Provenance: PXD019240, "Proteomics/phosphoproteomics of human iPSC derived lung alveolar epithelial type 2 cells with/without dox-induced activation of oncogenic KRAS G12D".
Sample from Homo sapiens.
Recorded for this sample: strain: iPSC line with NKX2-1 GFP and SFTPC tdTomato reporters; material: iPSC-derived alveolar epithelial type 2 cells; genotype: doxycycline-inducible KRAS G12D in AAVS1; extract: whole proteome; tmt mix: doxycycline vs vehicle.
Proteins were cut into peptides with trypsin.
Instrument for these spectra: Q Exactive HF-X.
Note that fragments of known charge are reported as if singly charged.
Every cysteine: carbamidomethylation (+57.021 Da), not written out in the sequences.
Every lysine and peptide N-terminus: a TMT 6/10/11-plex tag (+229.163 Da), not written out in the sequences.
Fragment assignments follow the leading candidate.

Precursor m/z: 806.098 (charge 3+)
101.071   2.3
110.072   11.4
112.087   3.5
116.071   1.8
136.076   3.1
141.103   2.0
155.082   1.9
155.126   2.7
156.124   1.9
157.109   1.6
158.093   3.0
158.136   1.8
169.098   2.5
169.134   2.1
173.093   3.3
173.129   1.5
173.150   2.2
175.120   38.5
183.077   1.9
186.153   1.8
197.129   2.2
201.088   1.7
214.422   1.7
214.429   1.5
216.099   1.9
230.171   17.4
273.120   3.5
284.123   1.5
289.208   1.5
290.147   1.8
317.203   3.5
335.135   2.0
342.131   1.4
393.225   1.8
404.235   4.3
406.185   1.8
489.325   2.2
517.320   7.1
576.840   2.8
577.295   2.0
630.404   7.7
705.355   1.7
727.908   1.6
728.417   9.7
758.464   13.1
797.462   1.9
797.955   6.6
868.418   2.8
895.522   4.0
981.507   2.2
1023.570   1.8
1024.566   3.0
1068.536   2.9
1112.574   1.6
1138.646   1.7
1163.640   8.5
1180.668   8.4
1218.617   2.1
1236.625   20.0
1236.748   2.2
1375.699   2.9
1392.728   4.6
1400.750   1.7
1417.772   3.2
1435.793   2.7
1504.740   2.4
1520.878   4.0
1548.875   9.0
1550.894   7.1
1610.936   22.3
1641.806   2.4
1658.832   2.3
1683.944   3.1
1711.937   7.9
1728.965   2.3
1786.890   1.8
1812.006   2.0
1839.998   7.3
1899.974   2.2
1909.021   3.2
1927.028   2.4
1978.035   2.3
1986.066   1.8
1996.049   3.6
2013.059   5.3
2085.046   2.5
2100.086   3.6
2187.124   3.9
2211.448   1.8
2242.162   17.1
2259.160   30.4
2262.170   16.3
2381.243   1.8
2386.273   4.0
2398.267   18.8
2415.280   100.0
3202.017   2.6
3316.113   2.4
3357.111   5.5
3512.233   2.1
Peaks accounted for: y1+ +R (175.120); y2+ +D (290.147); y5+ +SSI (577.295); y6+ +Q (705.355); y7+ +Y (868.418); y8+ +L (981.507); y9+ +S (1068.536); y11+ +PA (1236.625); y12+ +R (1392.728); y14+ +HE (1658.832); y15+ +Q (1786.890); y16+ +L (1899.974); y17+ +I (2013.059); y18+ +S (2100.086); b1+ +S (317.203); b2+ +S (404.235); b3+ +I (517.320); b4+ +L (630.404); b5+ +Q (758.464); b6+ +H (895.522); b7+ +E (1024.566); b8+ +R (1180.668); b11+ +PAS (1435.793); b12+ +L (1548.875); b13+ +Y (1711.937); b14+ +Q (1839.998); b15+ +S (1927.028); b18+ +SID (2242.162); y1-H2O+ (157.109); y1-NH3+ (158.093); y2-NH3+ (273.120); y11-H2O+ (1218.617); y12-NH3+ (1375.699); y13-NH3+ (1504.740); y14-NH3+ (1641.806); b8-NH3+ (1163.640); b11-H2O+ (1417.772); b15-H2O+ (1909.021); b16-H2O+ (1996.049); a1+ (289.208); a3+ (489.325); a12+ (1520.878); a13+ (1683.944); a14+ (1812.006); int. PA-CO (141.103); int. PA (169.098); int. QS (216.099); imm. Q (101.071); imm. H (110.072); imm. R-NH3 (112.087); imm. Y (136.076); whole tag (230.171)
Matches: {"SSILQHERPASLYQSSIDR": "near certain"}
Molecular formula: C101[13C]4H171N30[15N]O34 | Calculated mass: 2415.2709 Da | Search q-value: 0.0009 | Taxon: Homo sapiens